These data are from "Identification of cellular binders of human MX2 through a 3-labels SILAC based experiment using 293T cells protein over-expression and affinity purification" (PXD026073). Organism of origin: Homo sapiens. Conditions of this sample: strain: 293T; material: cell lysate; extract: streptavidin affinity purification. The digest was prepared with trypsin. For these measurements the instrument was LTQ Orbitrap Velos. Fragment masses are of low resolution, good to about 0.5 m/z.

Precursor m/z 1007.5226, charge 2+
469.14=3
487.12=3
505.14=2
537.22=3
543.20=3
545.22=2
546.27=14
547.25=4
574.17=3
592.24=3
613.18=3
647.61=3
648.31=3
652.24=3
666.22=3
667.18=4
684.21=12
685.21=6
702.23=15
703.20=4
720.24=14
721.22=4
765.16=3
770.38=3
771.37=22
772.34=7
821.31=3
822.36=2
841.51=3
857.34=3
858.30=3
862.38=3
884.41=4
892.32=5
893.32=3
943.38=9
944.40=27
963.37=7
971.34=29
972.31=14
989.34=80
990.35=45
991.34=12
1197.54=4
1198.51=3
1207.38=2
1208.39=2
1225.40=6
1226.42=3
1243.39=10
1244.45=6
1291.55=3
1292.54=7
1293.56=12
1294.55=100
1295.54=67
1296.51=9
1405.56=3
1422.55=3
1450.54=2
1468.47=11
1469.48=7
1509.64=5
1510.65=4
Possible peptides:
  SSSATASQPPESLPQPGLQK(+4): probable, 90%
Calculated monoisotopic mass: 2013.0317 Da
Mass error: -0.5 ppm
Share of listed intensity explained: 55%
Backbone bonds with an ion: 8 of 19
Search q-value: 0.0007
Protein's organism: Homo sapiens
Residues whose order the peaks leave open: S1-A6, P10-E11, P14-Q15, P16-K20
Peaks accounted for: y(5) 546.27; y(7) 771.37; y(8) 884.41; y(9) 971.34; y(11) 1197.54; y(12) 1294.55; y(13) 1422.55; y(14) 1509.64; b(6) 505.14; b(7) 592.24; b(8) 720.24; b(13) 1243.39; b(15) 1468.47; y(13)-NH3 1405.56; b(6)-H2O 487.12; b(7)-H2O 574.17; b(8)-H2O 702.23; b(13)-H2O 1225.40; b(15)-H2O 1450.54; y(5) isotope 547.25; b(8) isotope 721.22; y(7) isotope 772.34; y(9) isotope 972.31; y(11) isotope 1198.51; b(13) isotope 1244.45; y(12) isotope 1295.54; b(15) isotope 1469.48; y(14) isotope 1510.65